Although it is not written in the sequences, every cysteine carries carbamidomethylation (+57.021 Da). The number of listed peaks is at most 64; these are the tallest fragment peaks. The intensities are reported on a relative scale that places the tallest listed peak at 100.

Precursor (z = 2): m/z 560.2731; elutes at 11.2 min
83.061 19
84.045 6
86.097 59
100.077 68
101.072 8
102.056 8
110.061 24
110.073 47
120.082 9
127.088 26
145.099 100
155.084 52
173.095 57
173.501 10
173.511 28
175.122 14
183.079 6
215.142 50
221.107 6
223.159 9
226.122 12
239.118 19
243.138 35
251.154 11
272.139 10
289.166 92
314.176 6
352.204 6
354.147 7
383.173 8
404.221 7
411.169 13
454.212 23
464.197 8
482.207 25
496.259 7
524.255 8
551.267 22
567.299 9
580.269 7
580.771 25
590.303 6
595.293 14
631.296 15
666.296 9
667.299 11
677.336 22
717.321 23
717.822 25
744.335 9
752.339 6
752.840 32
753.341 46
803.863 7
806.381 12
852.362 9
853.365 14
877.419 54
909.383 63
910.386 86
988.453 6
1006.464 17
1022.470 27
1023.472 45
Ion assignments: {"84.045": "Imm-E-H2O", "86.097": "Imm-L/I", "101.072": "Imm-Q", "102.056": "Imm-E", "215.142": "a2", "243.138": "b2", "314.176": "b3", "404.221": "y3", "590.303": "y4", "677.336": "y5", "806.381": "y6", "877.419": "y7", "988.453": "y8-H2O", "1006.464": "y8"}
Best hit: LEAESWQEK
Confidence: near certain
Chemical formula: C49H74N12O18; Precursor mass error: +6.5 ppm; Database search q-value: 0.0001; Organism: Saccharomyces cerevisiae; Observed mass: 1118.532 Da; Residues the ladder does not order: Q7-K9

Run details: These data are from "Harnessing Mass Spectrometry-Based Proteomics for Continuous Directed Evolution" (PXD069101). In terms of species, the sample is from Saccharomyces cerevisiae. Yeast OrthoRep populations carrying the Arabidopsis methionine synthases AtMS1 or AtMS2 were continuously evolved under rising selenomethionine in methionine-free medium. Label-free untargeted proteomics compared evolved with unevolved (starter) populations of each enzyme to assess target enzyme abundance and host methionine metabolic adaptation. The sample: method: nano C18 LC, Orbitrap Fusion DDA, label-free. The protein sample was treated with trypsin for digestion. The data were collected using HCD fragmentation.